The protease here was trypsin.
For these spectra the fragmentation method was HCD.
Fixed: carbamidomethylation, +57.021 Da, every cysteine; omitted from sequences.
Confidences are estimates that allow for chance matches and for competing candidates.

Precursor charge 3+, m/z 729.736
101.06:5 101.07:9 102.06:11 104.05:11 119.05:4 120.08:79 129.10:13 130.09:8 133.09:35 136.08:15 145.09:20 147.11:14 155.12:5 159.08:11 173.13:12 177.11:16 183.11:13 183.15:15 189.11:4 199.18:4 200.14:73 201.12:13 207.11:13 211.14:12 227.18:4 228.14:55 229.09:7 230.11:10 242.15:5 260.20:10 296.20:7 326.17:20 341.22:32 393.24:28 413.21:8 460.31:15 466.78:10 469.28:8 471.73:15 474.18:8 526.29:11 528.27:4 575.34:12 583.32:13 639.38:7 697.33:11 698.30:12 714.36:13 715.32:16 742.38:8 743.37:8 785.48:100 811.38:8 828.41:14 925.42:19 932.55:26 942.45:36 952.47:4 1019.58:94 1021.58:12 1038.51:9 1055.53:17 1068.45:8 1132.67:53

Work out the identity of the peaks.
101.07 immonium Q | 104.05 immonium M | 120.08 immonium F | 129.10 y1-H2O | 130.09 y1-NH3 | 147.11 y1 | 173.13 int(IS-CO) | 183.11 int(IS-H2O) | 183.15 int(PL-CO) | 199.18 int(LI-CO) | 200.14 a2 | 201.12 int(IS) | 211.14 int(PL) | 227.18 int(LI) | 228.14 b2 | 229.09 int(NN) | 242.15 int(IQ) | 260.20 y2 | 326.17 int(PLD) | 341.22 b3 | 393.24 y7^2 | 413.21 int(PLDS) | 460.31 y4 | 466.78 y8^2 | 469.28 b4 | 474.18 int(NMNN) | 526.29 int(PLDSL) | 575.34 y5 | 583.32 b5 | 714.36 b6 | 785.48 y7 | 811.38 b7-NH3 | 828.41 b7 | 925.42 b8-NH3 | 932.55 y8 | 942.45 b8 | 1019.58 y9 | 1038.51 b9-NH3 | 1055.53 b9 | 1132.67 y10

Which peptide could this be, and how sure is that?
NLIQNMNNIISFPLDSLLK
Estimated probability: 0.99

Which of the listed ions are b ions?
b2, b3, b4, b5, b6, b7, b8 and b9.

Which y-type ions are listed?
y1, y2, y4, y5, y7, y8, y9 and y10.

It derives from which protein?
Arf-GAP with SH3 domain, ANK repeat and PH domain-containing protein 2 (ASAP2, O43150), residues 114 to 132.

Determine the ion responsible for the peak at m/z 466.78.
Peak m/z 466.78 -> y8^2: the last 8 residues (FPLDSLLK), charge 2+.